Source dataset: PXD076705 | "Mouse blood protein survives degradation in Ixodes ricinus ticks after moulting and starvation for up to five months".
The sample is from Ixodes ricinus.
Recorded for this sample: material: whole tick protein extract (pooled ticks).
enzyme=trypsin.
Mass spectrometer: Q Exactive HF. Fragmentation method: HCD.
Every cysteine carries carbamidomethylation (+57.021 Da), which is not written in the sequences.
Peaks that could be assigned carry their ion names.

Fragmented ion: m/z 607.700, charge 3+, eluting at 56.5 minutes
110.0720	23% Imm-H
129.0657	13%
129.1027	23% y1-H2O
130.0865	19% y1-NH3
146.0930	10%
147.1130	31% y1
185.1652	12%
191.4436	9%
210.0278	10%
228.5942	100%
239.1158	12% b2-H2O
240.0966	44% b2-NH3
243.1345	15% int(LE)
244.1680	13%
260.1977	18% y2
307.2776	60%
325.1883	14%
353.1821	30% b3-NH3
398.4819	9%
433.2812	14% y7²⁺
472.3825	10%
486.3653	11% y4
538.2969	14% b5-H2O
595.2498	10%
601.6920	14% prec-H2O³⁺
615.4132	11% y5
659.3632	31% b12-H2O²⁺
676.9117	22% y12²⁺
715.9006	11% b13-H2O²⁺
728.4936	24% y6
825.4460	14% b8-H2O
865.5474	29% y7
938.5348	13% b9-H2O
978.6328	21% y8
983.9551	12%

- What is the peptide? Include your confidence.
  QQLVSTSVLHLELLLK (very high, 99%)

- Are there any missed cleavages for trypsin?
  None.

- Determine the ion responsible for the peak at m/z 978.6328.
  The annotation at m/z 978.6328 is y8, which stands for the last 8 residues (LHLELLLK), charge 1+.

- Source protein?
  Putative vitellogenin 2 (A0A147BKD0), residues 284 to 299.